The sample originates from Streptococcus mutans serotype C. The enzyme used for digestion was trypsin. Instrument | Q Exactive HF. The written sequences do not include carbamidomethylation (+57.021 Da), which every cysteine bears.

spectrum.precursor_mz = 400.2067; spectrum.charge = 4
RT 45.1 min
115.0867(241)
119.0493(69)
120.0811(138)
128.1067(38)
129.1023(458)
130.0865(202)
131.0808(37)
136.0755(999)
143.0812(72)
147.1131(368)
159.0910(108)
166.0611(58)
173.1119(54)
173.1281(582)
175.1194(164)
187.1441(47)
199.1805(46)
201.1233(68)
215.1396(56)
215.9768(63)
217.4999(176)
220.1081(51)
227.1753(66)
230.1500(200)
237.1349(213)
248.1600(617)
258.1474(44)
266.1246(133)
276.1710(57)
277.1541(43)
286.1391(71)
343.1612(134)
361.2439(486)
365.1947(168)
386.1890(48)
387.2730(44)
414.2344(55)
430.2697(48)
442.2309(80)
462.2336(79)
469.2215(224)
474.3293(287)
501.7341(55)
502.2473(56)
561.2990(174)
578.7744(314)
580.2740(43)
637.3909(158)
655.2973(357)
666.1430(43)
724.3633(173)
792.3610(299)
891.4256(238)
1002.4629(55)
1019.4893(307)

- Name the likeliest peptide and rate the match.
  * AASIVHQVHWYMR (0.99)

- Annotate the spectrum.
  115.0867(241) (a2)
119.0493(69) (none)
120.0811(138) (none)
128.1067(38) (none)
129.1023(458) (none)
130.0865(202) (none)
131.0808(37) (none)
136.0755(999) (imm Y)
143.0812(72) (b2)
147.1131(368) (none)
159.0910(108) (imm W)
166.0611(58) (none)
173.1119(54) (none)
173.1281(582) (none)
175.1194(164) (y1)
187.1441(47) (none)
199.1805(46) (none)
201.1233(68) (none)
215.1396(56) (none)
215.9768(63) (none)
217.4999(176) (none)
220.1081(51) (none)
227.1753(66) (none)
230.1500(200) (none)
237.1349(213) (none)
248.1600(617) (none)
258.1474(44) (none)
266.1246(133) (none)
276.1710(57) (none)
277.1541(43) (none)
286.1391(71) (none)
343.1612(134) (none)
361.2439(486) (none)
365.1947(168) (int(VHQ))
386.1890(48) (y8+++)
387.2730(44) (none)
414.2344(55) (none)
430.2697(48) (none)
442.2309(80) (none)
462.2336(79) (none)
469.2215(224) (y3)
474.3293(287) (none)
501.7341(55) (y7-NH3++)
502.2473(56) (int(HQVH))
561.2990(174) (none)
578.7744(314) (y8++)
580.2740(43) (none)
637.3909(158) (none)
655.2973(357) (y4)
666.1430(43) (none)
724.3633(173) (none)
792.3610(299) (y5)
891.4256(238) (y6)
1002.4629(55) (y7-NH3)
1019.4893(307) (y7)
Probably mixed in: FKGEVYILTK (3+), giving y1 147.1131, y2 248.1600, b2 276.1710, y3 361.2439, b4 462.2336, y4 474.3293, b5 561.2990, y5 637.3909, b6 724.3633